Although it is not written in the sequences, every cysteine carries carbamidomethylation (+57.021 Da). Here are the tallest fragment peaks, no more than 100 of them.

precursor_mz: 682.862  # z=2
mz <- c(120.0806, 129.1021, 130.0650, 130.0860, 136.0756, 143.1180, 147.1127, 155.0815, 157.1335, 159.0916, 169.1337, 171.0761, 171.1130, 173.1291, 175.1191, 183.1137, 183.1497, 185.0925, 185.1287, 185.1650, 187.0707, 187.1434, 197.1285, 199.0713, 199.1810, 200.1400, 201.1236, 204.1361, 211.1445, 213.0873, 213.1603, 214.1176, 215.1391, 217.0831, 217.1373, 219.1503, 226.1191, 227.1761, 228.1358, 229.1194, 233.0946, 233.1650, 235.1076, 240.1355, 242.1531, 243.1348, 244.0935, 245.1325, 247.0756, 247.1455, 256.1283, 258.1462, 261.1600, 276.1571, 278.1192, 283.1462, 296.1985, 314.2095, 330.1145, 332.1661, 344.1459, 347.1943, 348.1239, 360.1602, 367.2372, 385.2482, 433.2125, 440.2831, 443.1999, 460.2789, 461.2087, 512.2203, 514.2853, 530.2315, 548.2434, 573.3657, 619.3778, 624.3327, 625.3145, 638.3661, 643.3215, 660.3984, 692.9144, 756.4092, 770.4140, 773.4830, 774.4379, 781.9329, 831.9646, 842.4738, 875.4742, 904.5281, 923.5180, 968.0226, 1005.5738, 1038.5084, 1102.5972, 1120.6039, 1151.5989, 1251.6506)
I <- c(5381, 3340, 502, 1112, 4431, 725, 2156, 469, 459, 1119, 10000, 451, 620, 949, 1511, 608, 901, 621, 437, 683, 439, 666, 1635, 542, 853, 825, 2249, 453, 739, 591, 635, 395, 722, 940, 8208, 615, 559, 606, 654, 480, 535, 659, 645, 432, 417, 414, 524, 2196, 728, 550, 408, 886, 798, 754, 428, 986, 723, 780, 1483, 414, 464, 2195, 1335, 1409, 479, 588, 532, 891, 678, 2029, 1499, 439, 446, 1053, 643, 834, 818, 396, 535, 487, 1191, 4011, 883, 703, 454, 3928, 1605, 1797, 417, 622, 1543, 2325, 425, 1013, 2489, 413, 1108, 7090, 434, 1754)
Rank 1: LMDTMISLLAEK (almost certain, 99%)
Molecular formula: C59H105N13O19S2 | Bond coverage: 11 of 11 | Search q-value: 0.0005 | Order taken from the database: none
What each peak is:
m/z 217.1373: a(2)
m/z 1120.6039: y(10)
m/z 660.3984: y(6)
m/z 773.4830: y(7)
m/z 129.1021: y(1)-H2O
m/z 1005.5738: y(9)
m/z 904.5281: y(8)
m/z 245.1325: b(2)
m/z 347.1943: y(3)
m/z 147.1127: y(1)
m/z 460.2789: y(4)
m/z 1251.6506: y(11)
m/z 461.2087: b(4)
m/z 330.1145: int(MDT-H2O)
m/z 360.1602: b(3)
m/z 348.1239: int(MDT)
m/z 130.0860: y(1)-NH3
m/z 1102.5972: y(10)-H2O
m/z 258.1462: y(2)-H2O
m/z 573.3657: y(5)
m/z 314.2095: int(ISL)
m/z 276.1571: y(2)
m/z 296.1985: int(ISL-H2O)
m/z 443.1999: b(4)-H2O
m/z 385.2482: int(SLLA)
m/z 433.2125: a(4)
m/z 332.1661: a(3)

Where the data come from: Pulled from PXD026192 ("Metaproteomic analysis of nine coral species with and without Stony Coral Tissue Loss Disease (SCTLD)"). Metaproteomic survey of the coral holobiont in nine reef-building coral species sampled as apparently healthy colonies or colonies with Stony Coral Tissue Loss Disease (SCTLD), to find molecular traits of disease progression shared across species. The runs here cover six species. Conditions of this sample: organism: Meandrina meandrites; material: coral nubbin (tissue with skeleton). Proteins were digested with trypsin. Mass spectrometer: Orbitrap Fusion Lumos.